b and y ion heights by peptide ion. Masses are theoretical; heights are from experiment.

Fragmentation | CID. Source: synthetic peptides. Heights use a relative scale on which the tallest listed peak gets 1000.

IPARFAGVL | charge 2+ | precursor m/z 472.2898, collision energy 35
211.144   40 "b(2)" | 231.170   40 "y(2)" | 282.181   10 "b(3)" | 288.192   20 "y(3)" | 328.698   20 "b(6)++" | 357.208   30 "b(7)++" | 359.229   50 "y(4)" | 406.742   820 "b(8)++"
415.748   1000 "y(8)++" | 438.282   20 "b(4)" | 585.351   30 "b(5)" | 656.388   100 "b(6)" | 662.398   10 "y(6)" | 713.409   70 "b(7)" | 733.436   130 "y(7)" | 812.478   340 "b(8)"
830.488   150 "y(8)"

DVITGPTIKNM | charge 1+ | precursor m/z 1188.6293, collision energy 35
392.196   163 "y(3)" | 429.234   51 "b(4)" | 486.256   61 "b(5)" | 505.280   102 "y(4)" | 583.309   122 "b(6)" | 606.328   20 "y(5)" | 684.356   173 "b(7)" | 703.381   428 "y(6)"
760.402   765 "y(7)" | 797.440   449 "b(8)" | 861.450   1000 "y(8)" | 925.535   82 "b(9)" | 974.534   551 "y(9)" | 1039.578   796 "b(10)" | 1073.602   612 "y(10)"

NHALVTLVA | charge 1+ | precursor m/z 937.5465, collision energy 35
323.146   20 "b(3)" | 436.230   40 "b(4)" | 535.299   100 "b(5)" | 636.346   60 "b(6)" | 749.430   340 "b(7)" | 823.504   10 "y(8)" | 848.499   1000 "b(8)"

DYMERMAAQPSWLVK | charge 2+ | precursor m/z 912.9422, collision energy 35
359.265   50 "y(3)" | 484.702   70 "b(8)++" | 539.181   20 "b(4)" | 545.345   50 "y(4)" | 548.731   20 "b(9)++" | 565.805   30 "y(10)++" | 597.258   30 "b(10)++" | 632.377   30 "y(5)"
640.774   20 "b(11)++" | 643.856   110 "y(11)++" | 695.282   80 "b(5)" | 708.377   30 "y(12)++" | 729.429   470 "y(6)" | 733.813   50 "b(12)++" | 773.897   40 "y(13)++" | 790.355   120 "b(13)++"
826.322   70 "b(6)" | 839.889   90 "b(14)++" | 855.429   990 "y(14)++" | 857.488   70 "y(7)" | 897.359   120 "b(7)" | 928.525   70 "y(8)" | 968.396   180 "b(8)" | 999.562   60 "y(9)"
1096.455   1000 "b(9)" | 1130.603   60 "y(10)" | 1193.508   20 "b(10)" | 1280.540   110 "b(11)" | 1286.704   20 "y(11)" | 1466.619   130 "b(12)" | 1579.703   150 "b(13)" | 1678.772   150 "b(14)"

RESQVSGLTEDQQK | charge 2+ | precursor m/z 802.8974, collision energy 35
275.171   24 "y(2)" | 286.151   48 "b(2)" | 372.685   24 "b(7)++" | 373.183   71 "b(3)" | 403.230   143 "y(3)" | 429.227   119 "b(8)++" | 501.242   214 "b(4)" | 518.257   214 "y(4)"
544.273   71 "b(10)++" | 600.310   452 "b(5)" | 601.786   71 "b(11)++" | 616.810   119 "y(11)++" | 647.299   167 "y(5)" | 660.326   48 "y(12)++" | 665.815   190 "b(12)++" | 687.342   310 "b(6)"
724.847   48 "y(13)++" | 729.845   190 "b(13)++" | 744.363   405 "b(7)" | 748.347   500 "y(6)" | 857.448   714 "b(8)" | 861.431   48 "y(7)" | 918.453   119 "y(8)" | 958.495   286 "b(9)"
1005.485   262 "y(9)" | 1087.538   810 "b(10)" | 1104.553   71 "y(10)" | 1202.565   1000 "b(11)" | 1319.644   71 "y(12)" | 1330.623   357 "b(12)" | 1458.682   286 "b(13)"

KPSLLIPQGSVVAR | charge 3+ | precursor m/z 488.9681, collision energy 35
226.155   30 "b(2)" | 345.224   80 "y(3)" | 375.250   10 "b(7)++" | 407.233   1000 "y(8)++" | 439.279   120 "b(8)++" | 444.293   30 "y(4)" | 463.775   20 "y(9)++" | 467.790   40 "b(9)++"
511.306   40 "b(10)++" | 531.325   30 "y(5)" | 539.355   60 "b(5)" | 560.840   40 "b(11)++" | 588.346   140 "y(6)" | 652.439   510 "b(6)" | 716.405   20 "y(7)" | 813.458   40 "y(8)"

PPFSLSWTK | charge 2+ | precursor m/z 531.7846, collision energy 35
195.113   20 "b(2)" | 248.160   60 "y(2)" | 342.181   50 "b(3)" | 429.213   40 "b(4)" | 434.240   60 "y(3)" | 483.258   1000 "y(8)++" | 521.272   100 "y(4)" | 542.297   30 "b(5)"
629.329   70 "b(6)" | 634.356   90 "y(5)" | 721.388   220 "y(6)" | 815.409   70 "b(7)" | 868.456   200 "y(7)" | 916.456   120 "b(8)" | 965.509   390 "y(8)"

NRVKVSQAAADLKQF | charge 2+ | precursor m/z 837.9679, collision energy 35
271.151   22 "b(2)" | 294.145   33 "y(2)" | 370.220   67 "b(3)" | 422.240   78 "y(3)" | 442.259   11 "b(8)++" | 496.264   22 "y(9)++" | 498.315   67 "b(4)" | 513.296   33 "b(10)++"
535.324   233 "y(4)" | 539.780   33 "y(10)++" | 597.383   156 "b(5)" | 627.352   233 "b(12)++" | 650.351   33 "y(5)" | 684.415   33 "b(6)" | 691.399   711 "b(13)++" | 721.388   33 "y(6)"
755.428   1000 "b(14)++" | 780.946   78 "y(14)++" | 792.425   122 "y(7)" | 812.474   133 "b(7)" | 863.462   56 "y(8)" | 883.511   133 "b(8)" | 954.548   189 "b(9)" | 1025.585   167 "b(10)"
1078.553   67 "y(10)" | 1140.612   822 "b(11)" | 1253.696   244 "b(12)" | 1381.791   133 "b(13)" | 1404.785   44 "y(13)" | 1560.886   11 "y(14)"